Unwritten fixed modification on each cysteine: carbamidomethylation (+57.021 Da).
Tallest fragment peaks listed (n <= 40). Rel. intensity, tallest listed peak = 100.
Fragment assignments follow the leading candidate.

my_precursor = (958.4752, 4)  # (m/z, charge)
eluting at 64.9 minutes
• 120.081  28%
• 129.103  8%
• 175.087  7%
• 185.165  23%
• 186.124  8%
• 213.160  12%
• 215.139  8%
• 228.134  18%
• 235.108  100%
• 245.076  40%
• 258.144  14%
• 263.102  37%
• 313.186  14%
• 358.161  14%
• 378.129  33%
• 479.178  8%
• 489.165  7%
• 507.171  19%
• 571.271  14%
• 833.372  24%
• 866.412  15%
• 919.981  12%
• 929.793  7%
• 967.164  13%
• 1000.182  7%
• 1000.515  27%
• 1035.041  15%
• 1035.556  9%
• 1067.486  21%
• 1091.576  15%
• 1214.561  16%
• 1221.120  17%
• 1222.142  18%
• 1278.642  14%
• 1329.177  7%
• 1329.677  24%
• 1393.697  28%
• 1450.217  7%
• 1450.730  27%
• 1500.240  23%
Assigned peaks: [(120.081, "immonium F"), (129.103, "y1-H2O"), (185.165, "internal VI-CO"), (213.160, "internal VI"), (228.134, "internal LN"), (235.108, "a2"), (245.076, "internal DE"), (258.144, "y2-H2O"), (263.102, "b2"), (313.186, "internal NVV"), (358.161, "internal DEL"), (378.129, "b3"), (479.178, "a4"), (489.165, "b4-H2O"), (507.171, "b4"), (833.372, "b7"), (866.412, "y8"), (919.981, "y16 2+"), (967.164, "y25 3+"), (1000.182, "y26 3+"), (1035.041, "y18 2+"), (1067.486, "y10"), (1091.576, "y19 2+"), (1214.561, "y11"), (1221.120, "y21 2+"), (1278.642, "y22 2+"), (1329.177, "y23 2+"), (1393.697, "y24 2+"), (1450.217, "y25 2+")]
Potential peptides:
1) DFDELNVVIETDMQIMVRLINKFNSSSSSLEEK | 0.90
Molecular formula: C165H268N42O58S2
Mass error: -1.0 ppm
Intensity explained: 77%
Protein match: Nucleotide exchange factor SIL1 (SIL1, Q9H173)
Residues: 170-202
Organism: Homo sapiens

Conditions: The sample was obtained from Homo sapiens. Proteins were subjected to digestion with trypsin. Precursors were fragmented using HCD.